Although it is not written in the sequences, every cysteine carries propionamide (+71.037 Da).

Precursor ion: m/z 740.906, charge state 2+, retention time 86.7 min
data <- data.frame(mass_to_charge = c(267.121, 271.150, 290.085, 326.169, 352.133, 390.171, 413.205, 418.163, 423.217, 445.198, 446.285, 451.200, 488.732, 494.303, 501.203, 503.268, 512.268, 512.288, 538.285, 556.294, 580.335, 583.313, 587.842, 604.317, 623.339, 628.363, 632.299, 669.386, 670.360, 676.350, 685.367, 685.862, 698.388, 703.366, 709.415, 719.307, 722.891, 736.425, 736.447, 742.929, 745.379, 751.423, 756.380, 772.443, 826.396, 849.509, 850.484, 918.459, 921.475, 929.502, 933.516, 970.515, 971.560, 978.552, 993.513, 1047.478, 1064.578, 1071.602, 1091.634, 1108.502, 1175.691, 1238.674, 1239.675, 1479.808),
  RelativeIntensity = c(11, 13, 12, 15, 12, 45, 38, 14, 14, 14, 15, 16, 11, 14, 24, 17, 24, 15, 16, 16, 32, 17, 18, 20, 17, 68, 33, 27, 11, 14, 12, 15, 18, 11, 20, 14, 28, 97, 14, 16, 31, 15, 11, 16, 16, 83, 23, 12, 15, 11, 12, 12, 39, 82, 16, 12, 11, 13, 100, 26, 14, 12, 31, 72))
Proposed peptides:
* LEM(ox)LEIIEAIYK (confident)
Mods: oxidation on M3 | Order taken from the database: L1-E2, A9-K12
Matched peaks: y4 = 494.303, y5 = 623.339, y6 = 736.425, y7 = 849.509, y8 = 978.552, y9 = 1091.634, y10 = 1238.674, b3 = 390.171, b5 = 632.299, b6 = 745.379, b3-CH4SO = 326.169

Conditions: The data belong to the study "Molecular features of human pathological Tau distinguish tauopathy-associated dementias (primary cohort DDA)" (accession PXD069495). Species of origin: Homo sapiens. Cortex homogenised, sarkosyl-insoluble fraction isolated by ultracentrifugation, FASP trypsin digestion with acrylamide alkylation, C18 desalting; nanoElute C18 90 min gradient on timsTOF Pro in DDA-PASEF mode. Conditions of this sample: material: cerebral cortex; clinical group: chronic traumatic encephalopathy; extract: sarkosyl-insoluble fraction. The proteins were cleaved with trypsin. The instrument used was timsTOF Pro.